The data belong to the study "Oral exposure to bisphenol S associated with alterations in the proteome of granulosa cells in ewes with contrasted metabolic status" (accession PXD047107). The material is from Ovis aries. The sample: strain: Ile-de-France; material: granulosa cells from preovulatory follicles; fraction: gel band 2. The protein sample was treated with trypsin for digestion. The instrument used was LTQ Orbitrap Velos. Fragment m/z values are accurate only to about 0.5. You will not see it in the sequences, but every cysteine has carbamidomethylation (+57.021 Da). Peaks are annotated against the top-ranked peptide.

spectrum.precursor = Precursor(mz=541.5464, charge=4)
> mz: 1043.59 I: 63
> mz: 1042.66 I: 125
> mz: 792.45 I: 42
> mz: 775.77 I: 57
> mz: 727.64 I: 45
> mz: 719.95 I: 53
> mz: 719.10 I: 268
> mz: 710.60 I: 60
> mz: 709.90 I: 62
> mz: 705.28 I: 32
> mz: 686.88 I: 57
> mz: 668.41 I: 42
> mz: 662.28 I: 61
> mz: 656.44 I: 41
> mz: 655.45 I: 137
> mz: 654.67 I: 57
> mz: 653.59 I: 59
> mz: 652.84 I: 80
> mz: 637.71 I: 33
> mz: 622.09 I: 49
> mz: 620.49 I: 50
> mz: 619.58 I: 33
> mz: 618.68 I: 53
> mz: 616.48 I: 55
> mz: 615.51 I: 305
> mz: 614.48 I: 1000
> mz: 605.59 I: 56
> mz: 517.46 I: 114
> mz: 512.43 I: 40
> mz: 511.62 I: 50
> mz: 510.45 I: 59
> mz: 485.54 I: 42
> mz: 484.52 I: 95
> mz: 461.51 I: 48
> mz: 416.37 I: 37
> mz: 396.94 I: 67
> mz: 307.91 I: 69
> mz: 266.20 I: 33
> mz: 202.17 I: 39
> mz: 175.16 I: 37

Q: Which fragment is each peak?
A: 175.16 y1+, 416.37 y3+, 517.46 y4+, 614.48 y5+, 307.91 y5++, 727.64 y6+, 1042.66 y9+, 622.09 y11++, 266.20 b2+, 655.45 b5+, 792.45 b6+, 396.94 b6++, 461.51 b7++, 618.68 b10++, 719.10 b12++, 615.51 y5+ iso1, 656.44 b5+ iso1, 1043.59 y9+ iso1

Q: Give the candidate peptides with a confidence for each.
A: HQLYIHETVNSNIPTKLR
Reliability: 0.99
Competing matches: -

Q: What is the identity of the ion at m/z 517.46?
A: Ion y4+ is the peak at m/z 517.46: the last 4 residues (TKLR), charge 1+.

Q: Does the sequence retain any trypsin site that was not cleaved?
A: 1 in total, after K16.

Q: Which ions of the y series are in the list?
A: y1, y3, y4, y5, y6, y9 and y11.

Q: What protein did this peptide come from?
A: Fibrinogen beta chain (JEQ12_007054, A0A836CUX2), residues 182 to 199; it is shared, with other genes numbering 1.